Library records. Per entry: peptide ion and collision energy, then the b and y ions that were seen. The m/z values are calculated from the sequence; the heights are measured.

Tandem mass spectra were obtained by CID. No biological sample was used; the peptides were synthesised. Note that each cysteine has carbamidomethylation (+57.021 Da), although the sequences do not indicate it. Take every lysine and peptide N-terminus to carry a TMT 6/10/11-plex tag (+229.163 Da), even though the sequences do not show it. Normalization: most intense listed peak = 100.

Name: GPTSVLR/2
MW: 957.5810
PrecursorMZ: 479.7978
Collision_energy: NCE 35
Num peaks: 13
175.119 42 y1
287.192 14 b1
288.203 5 y2
336.706 2 y6²⁺
384.244 2 b2
387.271 4 y3
474.303 6 y4
485.292 3 b3
572.324 44 b4
575.351 2 y5
671.393 100 b5
672.404 48 y6
784.477 73 b6

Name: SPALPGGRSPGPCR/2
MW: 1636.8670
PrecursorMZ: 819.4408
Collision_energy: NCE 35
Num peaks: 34
317.202 40 b1
414.255 4 b2
415.208 11 y7²⁺
432.202 7 y3
472.230 5 y9²⁺
483.290 7 b8²⁺
485.292 55 b3
489.224 7 y4
520.756 9 y10²⁺
526.806 16 b9²⁺
575.333 2 b10²⁺
577.298 9 y11²⁺
586.277 64 y5
598.376 100 b4
603.843 9 b11²⁺
612.817 11 y12²⁺
652.370 9 b12²⁺
661.343 62 y13²⁺
673.309 40 y6
732.385 60 b13²⁺
752.450 13 b6
809.472 24 b7
886.431 4 y8
943.453 5 y9
965.573 31 b8
1040.505 36 y10
1052.605 24 b9
1149.658 5 b10
1153.589 4 y11
1206.679 4 b11
1224.627 4 y12
1303.732 2 b12
1321.679 13 y13
1463.763 25 b13

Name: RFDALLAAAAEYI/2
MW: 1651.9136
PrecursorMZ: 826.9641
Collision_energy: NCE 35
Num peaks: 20
295.165 3 y2
386.271 1 b1
473.290 5 b6²⁺
508.808 13 b7²⁺
544.327 24 b8²⁺
566.282 2 y5
579.845 34 b9²⁺
615.364 30 b10²⁺
648.367 14 b3
679.885 100 b11²⁺
708.356 2 y7
719.404 3 b4
761.417 58 b12²⁺
832.488 2 b5
945.572 9 b6
1016.609 9 b7
1087.646 9 b8
1158.683 8 b9
1229.720 7 b10
1358.763 10 b11

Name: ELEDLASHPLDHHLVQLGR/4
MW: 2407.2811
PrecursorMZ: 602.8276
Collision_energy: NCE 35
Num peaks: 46
274.836 5 y7³⁺
343.221 2 y6²⁺
345.224 4 y3
359.213 5 b1
411.751 31 y7²⁺
428.911 1 y11³⁺
472.297 6 b2
473.283 14 y4
474.597 11 y12³⁺
480.280 70 y8²⁺
503.608 6 y13³⁺
527.287 8 y14³⁺
529.605 4 b12³⁺
537.794 6 y9²⁺
562.793 16 b8²⁺
564.981 34 y15³⁺
572.352 39 y5
575.292 28 b13³⁺
594.336 24 y10²⁺
611.319 3 b9²⁺
612.986 5 b14³⁺
642.862 53 y11²⁺
646.009 8 b15³⁺
667.861 6 b10²⁺
684.032 6 y18³⁺
685.436 36 y6
688.695 9 b16³⁺
711.392 3 y12²⁺
716.366 24 b4
725.375 100 b11²⁺
726.390 30 b17³⁺
745.397 8 b18³⁺
754.908 7 y13²⁺
790.426 13 y14²⁺
793.904 42 b12²⁺
822.494 5 y7
829.450 6 b5
846.968 2 y15²⁺
862.434 5 b13²⁺
900.488 5 b6
904.482 1 y16²⁺
918.976 1 b14²⁺
959.553 3 y8
969.003 5 y17²⁺
987.520 8 b7
1124.578 2 b8

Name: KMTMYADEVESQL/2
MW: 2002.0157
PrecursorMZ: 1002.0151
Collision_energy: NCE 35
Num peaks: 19
476.235 3 y4
587.428 4 b1
592.832 5 b6²⁺
650.346 59 b7²⁺
714.867 59 b8²⁺
718.469 2 b2
764.401 50 b9²⁺
819.516 6 b3
828.922 100 b10²⁺
872.439 41 b11²⁺
936.468 75 b12²⁺
950.557 7 b4
1113.620 7 b5
1184.657 8 b6
1299.684 15 b7
1428.727 8 b8
1527.795 11 b9
1656.838 7 b10
1743.870 3 b11

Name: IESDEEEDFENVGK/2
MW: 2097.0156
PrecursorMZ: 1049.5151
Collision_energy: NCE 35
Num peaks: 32
343.254 16 b1
376.276 38 y1
433.297 44 y2
472.297 35 b2
519.277 2 y7²⁺
532.366 15 y3
559.329 13 b3
646.409 49 y4
648.319 11 y9²⁺
674.356 95 b4
712.841 3 y10²⁺
770.354 5 y11²⁺
775.451 24 y5
803.398 26 b5
813.870 8 y12²⁺
878.392 15 y13²⁺
922.520 100 y6
932.441 34 b6
1037.547 17 y7
1061.484 15 b7
1166.589 22 y8
1176.511 91 b8
1295.632 14 y9
1323.579 16 b9
1424.674 32 y10
1452.622 17 b10
1539.701 7 y11
1566.665 8 b11
1626.733 7 y12
1665.733 9 b12
1722.754 6 b13
1755.776 7 y13

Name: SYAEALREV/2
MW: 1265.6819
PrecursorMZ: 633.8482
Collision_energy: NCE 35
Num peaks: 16
247.129 1 y2
317.202 13 b1
403.230 5 y3
480.266 14 b2
510.787 100 b7²⁺
516.314 4 y4
551.303 17 b3
575.309 56 b8²⁺
587.351 72 y5
680.345 84 b4
716.394 8 y6
751.382 52 b5
787.431 17 y7
864.466 34 b6
950.494 19 y8
1020.568 1 b7

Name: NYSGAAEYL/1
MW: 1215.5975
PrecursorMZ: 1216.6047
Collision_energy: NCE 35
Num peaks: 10
344.213 2 b1
507.276 11 b2
566.282 2 y5
594.308 12 b3
623.304 1 y6
651.330 15 b4
722.367 36 b5
793.404 38 b6
922.447 100 b7
1085.510 76 b8